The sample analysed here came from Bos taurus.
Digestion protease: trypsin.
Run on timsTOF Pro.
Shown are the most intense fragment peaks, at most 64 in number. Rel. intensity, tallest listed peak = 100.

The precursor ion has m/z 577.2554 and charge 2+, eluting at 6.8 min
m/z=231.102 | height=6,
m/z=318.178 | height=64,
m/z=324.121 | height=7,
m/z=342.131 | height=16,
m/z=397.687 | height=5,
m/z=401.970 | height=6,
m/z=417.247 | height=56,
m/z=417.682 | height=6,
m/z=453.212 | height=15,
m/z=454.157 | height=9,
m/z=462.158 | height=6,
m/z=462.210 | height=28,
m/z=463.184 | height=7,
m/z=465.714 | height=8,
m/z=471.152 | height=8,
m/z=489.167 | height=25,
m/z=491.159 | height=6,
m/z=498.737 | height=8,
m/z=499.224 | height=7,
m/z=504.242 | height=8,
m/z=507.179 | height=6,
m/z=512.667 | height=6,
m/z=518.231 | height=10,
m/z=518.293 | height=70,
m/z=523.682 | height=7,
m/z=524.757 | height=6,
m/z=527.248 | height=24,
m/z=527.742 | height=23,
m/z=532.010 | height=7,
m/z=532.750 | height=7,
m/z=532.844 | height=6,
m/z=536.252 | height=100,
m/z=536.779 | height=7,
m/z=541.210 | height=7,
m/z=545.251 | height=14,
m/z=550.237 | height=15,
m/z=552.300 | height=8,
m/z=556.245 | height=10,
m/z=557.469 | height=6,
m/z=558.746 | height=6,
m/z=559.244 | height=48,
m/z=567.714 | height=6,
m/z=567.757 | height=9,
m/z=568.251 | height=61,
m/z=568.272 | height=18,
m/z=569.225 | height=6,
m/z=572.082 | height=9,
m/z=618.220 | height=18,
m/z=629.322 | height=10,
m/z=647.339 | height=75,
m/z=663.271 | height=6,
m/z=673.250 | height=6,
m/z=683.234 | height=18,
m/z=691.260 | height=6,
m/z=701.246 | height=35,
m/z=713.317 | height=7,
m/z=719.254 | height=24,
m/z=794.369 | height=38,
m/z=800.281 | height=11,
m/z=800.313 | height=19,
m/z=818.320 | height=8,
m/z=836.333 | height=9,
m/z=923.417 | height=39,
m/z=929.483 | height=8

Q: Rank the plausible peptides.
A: ETEM[Oxidation]ETVGNK - firm, 99%

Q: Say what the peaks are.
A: 318.178 = y3 | 417.247 = y4 | 518.293 = y5 | 647.339 = y6 | 794.369 = y7 | 397.687 = y7^2 | 923.417 = y8 | 462.210 = y8^2 | 507.179 = b4 | 836.333 = b7 | 629.322 = y6-18 | 453.212 = y8-18^2 | 342.131 = b3-18 | 489.167 = b4-18 | 618.220 = b5-18 | 719.254 = b6-18 | 818.320 = b7-18 | 568.251 = prec-18^2

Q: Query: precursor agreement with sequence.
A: The calculated value is m/z 577.2557, and the resulting error is -0.5 ppm.

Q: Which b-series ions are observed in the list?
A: b4 and b7.